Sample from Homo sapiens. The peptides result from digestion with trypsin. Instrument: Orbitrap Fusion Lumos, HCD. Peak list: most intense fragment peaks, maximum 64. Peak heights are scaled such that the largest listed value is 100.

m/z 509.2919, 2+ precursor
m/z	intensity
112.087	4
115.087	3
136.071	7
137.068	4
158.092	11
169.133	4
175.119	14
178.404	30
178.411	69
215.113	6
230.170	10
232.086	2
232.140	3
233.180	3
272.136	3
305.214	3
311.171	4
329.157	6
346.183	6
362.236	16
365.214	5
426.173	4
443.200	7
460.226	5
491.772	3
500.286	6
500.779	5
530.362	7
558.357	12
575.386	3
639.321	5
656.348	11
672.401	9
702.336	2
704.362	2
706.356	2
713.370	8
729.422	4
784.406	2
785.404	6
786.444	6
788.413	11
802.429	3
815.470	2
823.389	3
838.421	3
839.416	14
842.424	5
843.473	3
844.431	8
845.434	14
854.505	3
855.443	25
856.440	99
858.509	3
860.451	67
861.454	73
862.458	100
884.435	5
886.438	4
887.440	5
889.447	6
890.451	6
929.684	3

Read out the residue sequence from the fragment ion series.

The 2+ precursor at m/z 509.2919 corresponds to a neutral mass of 1016.569 Da.

Beginning at water plus a proton (19.018), read the y ions from the C-terminus:
y1 175.119: +156.101 = R
y2 232.140: +57.021 = G
y? 346.183: +114.043 = maybe N, or G + G
y? 460.226: +114.043 = N
y? 656.348: +196.122 = possibly P + V (order not shown)
Last y ion to whole peptide (MH+): 361.23 = G with the terminal +304.21

b-ion ladder, read starting at the N-terminus, from a single proton (1.007):
b1 362.236: +361.229 = G with the terminal +304.21
b3 558.357: +196.121 = possibly P + V (order not shown)
b4 672.401: +114.044 = N
b5 729.422: +57.021 = G
b6 786.444: +57.022 = G
Gap between the last b ion and the whole peptide (MH+, less water): 213.12 = possibly G + R, or N + V (order not shown)

From these steps alone: (tmtpro)-G[196.121]NGGGR.

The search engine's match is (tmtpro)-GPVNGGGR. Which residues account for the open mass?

196.121: PV, 196.121 by calculation
The peptide's calculated mass is 1016.569 Da.

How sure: confident
Fragment annotation: 112.087: immonium R-NH3; 158.092: y1-NH3; 175.119: y1; 215.113: y2-NH3; 232.140: y2; 272.136: y3-NH3; 305.214: intact tag; 329.157: y4-NH3; 346.183: y4; 362.236: b1; 443.200: y5-NH3; 460.226: y5; 500.286: prec-H2O(2+); 500.779: prec-NH3(2+); 530.362: a3; 558.357: b3; 639.321: y7-NH3; 656.348: y7; 672.401: b4; 729.422: b5; 786.444: b6